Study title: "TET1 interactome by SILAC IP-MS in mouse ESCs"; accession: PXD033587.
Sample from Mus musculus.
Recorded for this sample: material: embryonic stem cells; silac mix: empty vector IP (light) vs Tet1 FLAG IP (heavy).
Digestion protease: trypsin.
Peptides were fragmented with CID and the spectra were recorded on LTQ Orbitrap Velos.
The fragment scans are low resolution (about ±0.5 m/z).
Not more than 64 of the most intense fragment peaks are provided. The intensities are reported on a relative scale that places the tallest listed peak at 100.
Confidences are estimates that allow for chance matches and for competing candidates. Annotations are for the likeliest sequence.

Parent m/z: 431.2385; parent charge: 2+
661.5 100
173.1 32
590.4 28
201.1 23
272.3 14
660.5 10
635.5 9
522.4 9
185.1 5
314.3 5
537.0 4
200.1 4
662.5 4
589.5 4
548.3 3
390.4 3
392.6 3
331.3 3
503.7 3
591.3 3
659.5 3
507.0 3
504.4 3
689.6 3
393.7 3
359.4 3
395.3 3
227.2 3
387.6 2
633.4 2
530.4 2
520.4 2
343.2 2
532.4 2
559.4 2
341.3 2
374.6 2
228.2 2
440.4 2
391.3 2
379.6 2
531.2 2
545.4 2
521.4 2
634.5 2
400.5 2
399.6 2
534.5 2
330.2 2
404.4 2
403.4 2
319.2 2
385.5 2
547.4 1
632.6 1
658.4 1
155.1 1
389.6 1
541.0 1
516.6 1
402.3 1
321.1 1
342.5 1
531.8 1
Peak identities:
173.1 a(2)
185.1 y(1)
201.1 b(2)
272.3 b(3)
314.3 y(2)
530.4 b(5)-H2O
548.3 b(5)
590.4 y(4)
591.3 y(4) iso1
659.5 b(6)-H2O
661.5 y(5)
662.5 y(5) iso1
Suggested sequence: SLAYIER[Label:13C(6)15N(4)] 98%
Modifications: a heavy SILAC label on R7; Monoisotopic mass: 860.4631 Da; Precursor mass error: -0.8 ppm; Cleavages seen: 4 of 6; Protein: MORC family CW-type zinc finger protein 3 (Morc3, F7BJB9); Position in protein: 281-287; Organism: Mus musculus